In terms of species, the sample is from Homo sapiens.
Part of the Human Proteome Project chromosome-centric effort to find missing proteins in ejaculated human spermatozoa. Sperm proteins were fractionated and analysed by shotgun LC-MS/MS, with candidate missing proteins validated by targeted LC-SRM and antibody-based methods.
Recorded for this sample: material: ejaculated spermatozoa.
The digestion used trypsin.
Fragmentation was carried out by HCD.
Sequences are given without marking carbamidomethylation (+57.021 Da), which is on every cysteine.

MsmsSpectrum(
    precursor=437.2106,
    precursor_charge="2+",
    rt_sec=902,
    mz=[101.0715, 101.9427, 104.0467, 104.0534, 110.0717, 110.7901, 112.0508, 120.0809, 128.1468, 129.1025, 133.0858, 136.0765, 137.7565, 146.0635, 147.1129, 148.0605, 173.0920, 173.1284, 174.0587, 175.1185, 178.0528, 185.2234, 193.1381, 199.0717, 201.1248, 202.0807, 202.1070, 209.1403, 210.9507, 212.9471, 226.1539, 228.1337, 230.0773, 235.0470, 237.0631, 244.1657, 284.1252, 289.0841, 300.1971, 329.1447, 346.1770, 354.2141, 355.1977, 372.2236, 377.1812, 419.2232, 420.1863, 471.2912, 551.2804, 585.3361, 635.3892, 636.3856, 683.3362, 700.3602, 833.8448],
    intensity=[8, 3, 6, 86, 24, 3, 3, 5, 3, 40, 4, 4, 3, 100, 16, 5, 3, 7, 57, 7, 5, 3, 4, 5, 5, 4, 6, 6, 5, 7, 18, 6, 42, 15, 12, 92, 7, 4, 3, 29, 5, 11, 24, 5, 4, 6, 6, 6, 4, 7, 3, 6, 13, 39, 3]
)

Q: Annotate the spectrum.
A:
101.0715: Q immonium
104.0534: M immonium
129.1025: y1-H2O
146.0635: a1
147.1129: y1
174.0587: b1
202.0807: int(DN-CO)
226.1539: y2-H2O
228.1337: int(VQ)
230.0773: int(DN)
244.1657: y2
289.0841: b2
329.1447: int(DNV)
354.2141: y3-H2O
355.1977: y3-NH3
372.2236: y3
471.2912: y4
585.3361: y5
683.3362: y6-NH3
700.3602: y6

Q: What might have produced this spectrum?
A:
#1 (ac)-MDNVQPK [confident, 99%]